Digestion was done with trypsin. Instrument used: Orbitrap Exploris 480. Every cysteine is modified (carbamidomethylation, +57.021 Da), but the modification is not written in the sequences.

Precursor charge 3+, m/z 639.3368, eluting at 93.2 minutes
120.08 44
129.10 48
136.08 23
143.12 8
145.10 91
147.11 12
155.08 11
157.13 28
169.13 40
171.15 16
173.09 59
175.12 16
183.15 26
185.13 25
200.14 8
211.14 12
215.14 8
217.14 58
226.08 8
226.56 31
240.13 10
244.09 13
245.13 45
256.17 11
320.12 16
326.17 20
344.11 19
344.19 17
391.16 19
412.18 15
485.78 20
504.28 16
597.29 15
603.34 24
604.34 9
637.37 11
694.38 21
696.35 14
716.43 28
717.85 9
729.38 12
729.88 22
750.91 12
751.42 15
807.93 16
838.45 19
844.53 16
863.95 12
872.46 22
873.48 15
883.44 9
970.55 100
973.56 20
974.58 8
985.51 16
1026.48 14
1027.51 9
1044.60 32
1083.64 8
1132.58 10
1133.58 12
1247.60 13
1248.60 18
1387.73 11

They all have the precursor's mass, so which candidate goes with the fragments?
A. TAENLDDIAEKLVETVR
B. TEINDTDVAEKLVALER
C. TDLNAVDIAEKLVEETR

Candidate A. How many b and y ions does each candidate match? 13 for A, 1 for B and 1 for C.

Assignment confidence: confident, 99%
Assignments: 145.10 = a2 | 155.08 = b2-H2O | 173.09 = b2 | 175.12 = y1 | 504.28 = y4 | 603.34 = y5 | 694.38 = y12^2 | 716.43 = y6 | 750.91 = y13^2 | 751.42 = y13^2 isotope | 807.93 = y14^2 | 844.53 = y7 | 863.95 = y15-NH3^2 | 872.46 = y15^2 | 973.56 = y8 | 1044.60 = y9 | 1387.73 = y12